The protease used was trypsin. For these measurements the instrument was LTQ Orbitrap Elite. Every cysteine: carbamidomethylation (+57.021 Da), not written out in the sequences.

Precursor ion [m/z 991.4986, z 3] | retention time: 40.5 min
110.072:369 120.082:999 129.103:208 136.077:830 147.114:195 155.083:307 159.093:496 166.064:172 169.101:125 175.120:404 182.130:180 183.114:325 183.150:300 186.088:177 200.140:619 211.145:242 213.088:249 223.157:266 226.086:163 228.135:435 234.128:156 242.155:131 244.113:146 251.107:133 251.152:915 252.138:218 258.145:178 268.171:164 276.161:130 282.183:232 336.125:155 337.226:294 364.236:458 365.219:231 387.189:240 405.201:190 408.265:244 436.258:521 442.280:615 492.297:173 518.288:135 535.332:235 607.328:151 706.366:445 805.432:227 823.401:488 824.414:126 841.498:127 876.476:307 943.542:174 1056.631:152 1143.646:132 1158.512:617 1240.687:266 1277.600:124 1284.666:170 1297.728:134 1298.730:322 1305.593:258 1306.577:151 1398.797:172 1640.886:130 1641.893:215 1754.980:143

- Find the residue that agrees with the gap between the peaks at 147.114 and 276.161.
  The gap is 129.047, which matches glutamate (E), residue mass 129.043.

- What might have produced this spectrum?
  LHLQDTDYGDFLANEPGPLAVSTIEEK
Chance of being right: 99%
Runners-up: none in contention

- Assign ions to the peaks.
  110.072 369 imm. H
120.082 999 imm. F
129.103 208 y1-H2O+
136.077 830 imm. Y
147.114 195 y1+
155.083 307 internal-PG
159.093 496 n/a
166.064 172 n/a
169.101 125 n/a
175.120 404 n/a
182.130 180 n/a
183.114 325 n/a
183.150 300 internal-PL-CO
186.088 177 internal-AN
200.140 619 n/a
211.145 242 internal-PL
213.088 249 n/a
223.157 266 a2+
226.086 163 n/a
228.135 435 n/a
234.128 156 n/a
242.155 131 n/a
244.113 146 n/a
251.107 133 n/a
251.152 915 b2+
252.138 218 internal-PGP
258.145 178 y2-H2O+
268.171 164 n/a
276.161 130 y2+
282.183 232 internal-PLA
336.125 155 n/a
337.226 294 n/a
364.236 458 b3+
365.219 231 internal-PGPL
387.189 240 y3-H2O+
405.201 190 y3+
408.265 244 n/a
436.258 521 internal-PGPLA
442.280 615 n/a
492.297 173 b4+
518.288 135 y4+
535.332 235 n/a
607.328 151 b5+
706.366 445 y6+
805.432 227 y7+
823.401 488 b7+
824.414 126 n/a
841.498 127 n/a
876.476 307 y8+
943.542 174 n/a
1056.631 152 n/a
1143.646 132 y11+
1158.512 617 b10+
1240.687 266 y12+
1277.600 124 n/a
1284.666 170 n/a
1297.728 134 n/a
1298.730 322 n/a
1305.593 258 b11+
1306.577 151 n/a
1398.797 172 n/a
1640.886 130 n/a
1641.893 215 n/a
1754.980 143 n/a

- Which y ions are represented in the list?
  y1, y2, y3, y4, y6, y7, y8, y11 and y12.

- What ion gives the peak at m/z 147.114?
  What appears at m/z 147.114 is y1+, namely the last residue (K), charge 1+.

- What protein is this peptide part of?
  V-type proton ATPase subunit d 2 (CLF_109104, G7YS88, Clonorchis sinensis), residues 722 to 748; the same sequence is also encoded elsewhere (other genes: 1).